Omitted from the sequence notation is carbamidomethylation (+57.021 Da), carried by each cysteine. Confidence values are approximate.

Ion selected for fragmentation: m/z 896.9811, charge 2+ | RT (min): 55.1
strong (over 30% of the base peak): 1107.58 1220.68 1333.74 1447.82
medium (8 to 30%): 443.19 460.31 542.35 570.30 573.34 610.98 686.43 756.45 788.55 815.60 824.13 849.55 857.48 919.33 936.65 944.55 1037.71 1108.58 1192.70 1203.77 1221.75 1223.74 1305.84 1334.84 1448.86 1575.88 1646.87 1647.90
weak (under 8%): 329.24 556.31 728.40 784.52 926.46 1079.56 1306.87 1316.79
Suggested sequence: RNWIWTSYIINQAK (99%)
Formula: C84H125N23O21; Calculated mass: 1791.9420 Da; Mass error: +3.1 ppm; Protein's organism: Homo sapiens; Order taken from the database: R1-I4
Ion assignments: [(460.31, "y4"), (573.34, "y5"), (686.43, "y6"), (849.55, "y7"), (936.65, "y8"), (1037.71, "y9"), (1223.74, "y10"), (570.30, "b4"), (756.45, "b5"), (857.48, "b6"), (944.55, "b7"), (1107.58, "b8"), (1220.68, "b9"), (610.98, "b9²⁺"), (1333.74, "b10"), (1447.82, "b11"), (1575.88, "b12"), (788.55, "b12²⁺"), (1646.87, "b13"), (824.13, "b13²⁺"), (329.24, "y3-NH3"), (443.19, "y4-NH3"), (556.31, "y5-NH3"), (926.46, "b7-H2O"), (1316.79, "b10-NH3"), (542.35, "a4"), (728.40, "a5"), (1079.56, "a8"), (1192.70, "a9"), (1108.58, "b8+i"), (1221.75, "b9+i"), (1334.84, "b10+i"), (1448.86, "b11+i"), (1647.90, "b13+i")]

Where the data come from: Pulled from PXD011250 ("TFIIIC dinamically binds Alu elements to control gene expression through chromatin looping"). The sample under study is from Homo sapiens. Conditions of this sample: extract: chromatin immunoprecipitation, on-bead tryptic digest. Digest: trypsin. Run on LTQ Orbitrap Velos, fragmented with CID. Low-resolution MS/MS; allow 0.5 m/z on fragment masses.